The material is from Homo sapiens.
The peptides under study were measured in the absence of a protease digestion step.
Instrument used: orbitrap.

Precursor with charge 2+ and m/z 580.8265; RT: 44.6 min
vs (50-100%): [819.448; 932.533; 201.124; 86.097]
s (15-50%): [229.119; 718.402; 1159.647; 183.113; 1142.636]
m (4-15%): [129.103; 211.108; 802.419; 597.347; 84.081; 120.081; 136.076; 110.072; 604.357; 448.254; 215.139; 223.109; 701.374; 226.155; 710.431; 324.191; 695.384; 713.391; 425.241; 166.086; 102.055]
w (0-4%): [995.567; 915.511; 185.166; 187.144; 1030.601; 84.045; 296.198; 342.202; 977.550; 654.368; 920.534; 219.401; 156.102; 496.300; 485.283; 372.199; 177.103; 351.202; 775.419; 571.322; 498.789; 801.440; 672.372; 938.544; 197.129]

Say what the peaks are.
84.045 (immonium E-18); 84.081 (immonium K-17); 86.097 (immonium L/I); 102.055 (a1); 120.081 (immonium F); 166.086 (y1); 187.144 (internal IT-28); 197.129 (internal IT-18); 201.124 (a2); 211.108 (b2-18); 215.139 (internal IT); 223.109 (y2); 226.155 (internal PK); 229.119 (b2); 324.191 (b3-18); 342.202 (b3); 351.202 (y3); 372.199 (internal TNR); 425.241 (b4-18); 448.254 (y4); 485.283 (internal ITNR); 496.300 (internal NRPK); 604.357 (y5); 695.384 (b6-18); 701.374 (y6-17); 713.391 (b6); 718.402 (y6); 801.440 (y7-18); 802.419 (y7-17); 819.448 (y7); 915.511 (y8-17); 920.534 (b8-18); 932.533 (y8); 938.544 (b8); 977.550 (b9-18); 995.567 (b9)

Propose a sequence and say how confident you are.
EVITNRPKGF
How sure: very high, 99%
Could also be: none found

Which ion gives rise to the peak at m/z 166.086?
m/z 166.086 = y1; the last residue (F), charge 1+.

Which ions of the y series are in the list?
y1, y2, y3, y4, y5, y6, y7 and y8.

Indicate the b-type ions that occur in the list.
b2, b3, b6, b8 and b9.